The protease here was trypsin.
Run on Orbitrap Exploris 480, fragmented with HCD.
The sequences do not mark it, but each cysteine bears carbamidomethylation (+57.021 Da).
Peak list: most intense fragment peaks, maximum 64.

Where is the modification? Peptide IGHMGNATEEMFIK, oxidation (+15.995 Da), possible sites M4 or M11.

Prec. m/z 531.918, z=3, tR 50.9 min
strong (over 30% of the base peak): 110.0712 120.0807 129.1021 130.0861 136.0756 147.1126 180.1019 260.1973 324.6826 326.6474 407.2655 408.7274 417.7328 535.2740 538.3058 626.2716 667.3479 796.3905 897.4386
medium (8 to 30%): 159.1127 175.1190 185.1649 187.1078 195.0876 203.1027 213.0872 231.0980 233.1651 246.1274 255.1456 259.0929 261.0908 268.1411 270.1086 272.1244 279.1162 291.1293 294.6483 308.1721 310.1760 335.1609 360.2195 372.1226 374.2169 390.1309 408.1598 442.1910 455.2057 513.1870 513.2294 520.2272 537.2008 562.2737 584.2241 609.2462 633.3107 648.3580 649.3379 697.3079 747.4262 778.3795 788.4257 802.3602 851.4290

y4 at 538.3058, y5 at 667.3479 and y6 at 796.3905 can be explained by M4 but not by M11. So it is M4: IGHM(ox)GNATEEMFIK.

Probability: 99%
Peak identities:
ion	m/z
imm. H	110.0712
imm. F	120.0807
y1-H2O	129.1021
y1-NH3	130.0861
y1	147.1126
int. GH	195.0876
int. TE-CO	203.1027
int. TE-H2O	213.0872
int. TE	231.0980
int. EE	259.0929
y2	260.1973
int. EM	261.0908
int. MF	279.1162
b3	308.1721
int. EEM-H2O	372.1226
int. EEM	390.1309
y3	407.2655
int. EMF	408.1598
b4	455.2057
int. EEMF	537.2008
y4	538.3058
b6-CH4SO	562.2737
b6-NH3	609.2462
b6	626.2716
b7-CH4SO	633.3107
y5-H2O	649.3379
y5	667.3479
b7	697.3079
y6-H2O	778.3795
y6	796.3905
y7	897.4386